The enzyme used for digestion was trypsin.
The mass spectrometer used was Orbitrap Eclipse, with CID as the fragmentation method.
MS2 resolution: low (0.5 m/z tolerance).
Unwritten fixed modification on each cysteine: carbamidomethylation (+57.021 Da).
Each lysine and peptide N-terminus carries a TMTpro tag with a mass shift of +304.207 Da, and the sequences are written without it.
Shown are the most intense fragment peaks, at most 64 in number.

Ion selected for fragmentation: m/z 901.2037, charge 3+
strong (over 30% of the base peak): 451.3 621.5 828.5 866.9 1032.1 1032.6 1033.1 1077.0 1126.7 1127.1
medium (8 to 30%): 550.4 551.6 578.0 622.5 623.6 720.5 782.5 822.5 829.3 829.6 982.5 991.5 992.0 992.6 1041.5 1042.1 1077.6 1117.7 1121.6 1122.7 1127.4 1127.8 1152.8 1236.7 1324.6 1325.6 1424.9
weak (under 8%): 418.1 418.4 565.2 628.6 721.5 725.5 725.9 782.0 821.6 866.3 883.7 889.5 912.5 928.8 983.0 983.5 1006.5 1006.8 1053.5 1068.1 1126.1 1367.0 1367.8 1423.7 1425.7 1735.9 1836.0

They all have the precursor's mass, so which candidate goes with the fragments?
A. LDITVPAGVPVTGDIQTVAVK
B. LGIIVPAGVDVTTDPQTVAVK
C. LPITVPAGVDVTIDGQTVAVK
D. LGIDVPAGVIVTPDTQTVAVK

Pick C, LPITVPAGVDVTIDGQTVAVK. Matched b and y fragment ions: 8 for A, 6 for B, 13 for C and 8 for D.

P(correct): 99%
What each peak is: 418.4 = b_1, 451.3 = y_1, 550.4 = y_2, 551.6 = y_2 isotope, 621.5 = y_3, 622.5 = y_3 isotope, 628.6 = b_3, 720.5 = y_4, 721.5 = y_4 isotope, 725.5 = b_12-H2O++, 782.0 = b_13-H2O++, 821.6 = y_5, 828.5 = b_5, 928.8 = y_16-H2O++, 982.5 = b_17-H2O++, 992.0 = b_17++, 1006.8 = y_7, 1032.6 = b_18-H2O++, 1041.5 = b_18++, 1077.0 = b_19++, 1121.6 = y_8, 1126.1 = b_20++, 1152.8 = b_9, 1367.0 = b_11